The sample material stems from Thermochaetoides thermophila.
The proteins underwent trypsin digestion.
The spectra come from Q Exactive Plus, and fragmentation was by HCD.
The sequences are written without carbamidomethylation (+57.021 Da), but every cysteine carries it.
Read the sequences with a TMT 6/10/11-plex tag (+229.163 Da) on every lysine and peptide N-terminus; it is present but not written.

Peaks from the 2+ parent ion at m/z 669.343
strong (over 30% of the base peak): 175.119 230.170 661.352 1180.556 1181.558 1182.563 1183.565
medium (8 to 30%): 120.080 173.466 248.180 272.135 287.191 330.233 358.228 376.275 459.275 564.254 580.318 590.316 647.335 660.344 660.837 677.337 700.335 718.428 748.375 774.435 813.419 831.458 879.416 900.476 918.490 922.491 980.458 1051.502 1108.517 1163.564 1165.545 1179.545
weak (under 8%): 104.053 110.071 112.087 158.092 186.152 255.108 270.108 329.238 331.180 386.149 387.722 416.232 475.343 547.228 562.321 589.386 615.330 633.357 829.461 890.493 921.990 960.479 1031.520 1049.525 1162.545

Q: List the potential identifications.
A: GATMALGSMNR (confidence 99%)

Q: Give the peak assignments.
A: 175.119 is y1, 564.254 is y5, 677.337 is y6, 748.375 is y7, 879.416 is y8, 980.458 is y9, 1051.502 is y10, 287.191 is b1, 358.228 is b2, 459.275 is b3, 590.316 is b4, 661.352 is b5, 774.435 is b6, 831.458 is b7, 918.490 is b8, 1049.525 is b9, 1163.564 is b10, 158.092 is y1-NH3, 272.135 is y2-NH3, 547.228 is y5-NH3, 900.476 is b8-H2O, 1031.520 is b9-H2O, 330.233 is a2, 562.321 is a4, 633.357 is a5, 890.493 is a8, 660.344 is p-H2O^2, 660.837 is p-NH3^2, 104.053 is M immonium, 112.087 is R-NH3 immonium, 230.170 is intact tag

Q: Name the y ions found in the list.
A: y1, y5, y6, y7, y8, y9 and y10.